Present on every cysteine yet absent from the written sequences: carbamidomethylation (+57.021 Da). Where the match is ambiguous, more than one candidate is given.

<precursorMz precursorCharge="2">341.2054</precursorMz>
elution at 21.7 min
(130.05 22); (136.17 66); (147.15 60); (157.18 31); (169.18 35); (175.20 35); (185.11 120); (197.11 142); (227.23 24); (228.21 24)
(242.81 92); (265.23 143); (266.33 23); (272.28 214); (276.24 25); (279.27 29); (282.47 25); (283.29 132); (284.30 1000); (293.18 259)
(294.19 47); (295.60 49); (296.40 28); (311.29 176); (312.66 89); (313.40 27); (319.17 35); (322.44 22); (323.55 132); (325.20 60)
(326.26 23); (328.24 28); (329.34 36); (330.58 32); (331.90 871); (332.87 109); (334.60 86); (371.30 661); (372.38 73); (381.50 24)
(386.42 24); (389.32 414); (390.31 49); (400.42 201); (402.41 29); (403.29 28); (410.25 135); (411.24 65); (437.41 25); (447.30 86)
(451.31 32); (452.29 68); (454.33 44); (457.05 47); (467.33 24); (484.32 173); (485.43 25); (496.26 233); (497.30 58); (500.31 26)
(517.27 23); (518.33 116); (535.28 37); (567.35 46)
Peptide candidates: {"LAPGAPR": "very likely, 90%"}
Mods: none
Formula: C30H52N10O8
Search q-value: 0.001
Neutral mass: 680.396 Da
Ions assigned:
  175.20 y1
  185.11 b2
  272.28 y2
  331.90 precursor-H2O++
  400.42 y4
  410.25 b5

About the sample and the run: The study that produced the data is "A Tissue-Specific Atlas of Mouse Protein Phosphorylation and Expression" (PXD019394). Species of origin: Mus musculus. The sample: run type: fraction series; material: brain; extract: whole proteome, in-gel tryptic digest; fraction: 5. enzyme=trypsin. The mass spectrometer used was LTQ Orbitrap, with CID as the fragmentation method. MS2 resolution: low (0.5 m/z tolerance).